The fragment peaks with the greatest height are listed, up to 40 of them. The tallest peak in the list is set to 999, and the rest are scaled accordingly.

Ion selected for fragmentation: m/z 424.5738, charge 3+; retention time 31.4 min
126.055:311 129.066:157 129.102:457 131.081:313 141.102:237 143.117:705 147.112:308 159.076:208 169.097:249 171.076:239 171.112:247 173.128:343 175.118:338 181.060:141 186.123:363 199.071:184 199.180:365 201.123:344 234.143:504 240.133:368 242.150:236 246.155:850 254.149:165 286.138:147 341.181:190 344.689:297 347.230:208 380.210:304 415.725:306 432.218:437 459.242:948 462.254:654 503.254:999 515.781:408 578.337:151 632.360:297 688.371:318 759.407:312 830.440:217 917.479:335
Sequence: AGIISAAK[Carbamidomethyl]AGEAR
Probability: 90%
Chemical formula: C53H94N18O18
Calculated mass: 1270.6993 Da
Mass error: +0.2 ppm
Intensity explained: 61%
Cleavages seen: 10 of 12
From protein: Elongation factor 2 (DASC09_040460, A0AAV5QQ82)
Protein positions: 43-55
Precursor neutral mass: 1270.700 Da
Order not shown by the fragments: A1-G2, G10-E11
Peak annotations: 503.254 [y5] | 459.242 [y9++] | 246.155 [y2] | 143.117 [GI-CO internal] | 432.218 [y4] | 515.781 [y10++] | 201.123 [IS internal] | 173.128 [IS-CO internal] | 175.118 [y1] | 917.479 [y9] | 688.371 [y6] | 131.081 [SA-CO internal] | 759.407 [y7] | 415.725 [y8++] | 380.210 [y7++] | 344.689 [y6++] | 171.112 [GI internal] | 242.150 [b3] | 830.440 [y8] | 159.076 [SA internal] | 129.066 [b2]

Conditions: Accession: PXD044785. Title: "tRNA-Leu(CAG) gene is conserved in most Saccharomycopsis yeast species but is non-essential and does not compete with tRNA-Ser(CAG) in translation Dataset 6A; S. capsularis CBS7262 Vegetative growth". Derived from Saccharomycopsis capsularis. The sample: strain: CBS7262; material: cells; time: vegetative growth, 3 days; medium: YPD agar. Digestion: trypsin. Measured on Q Exactive (HCD).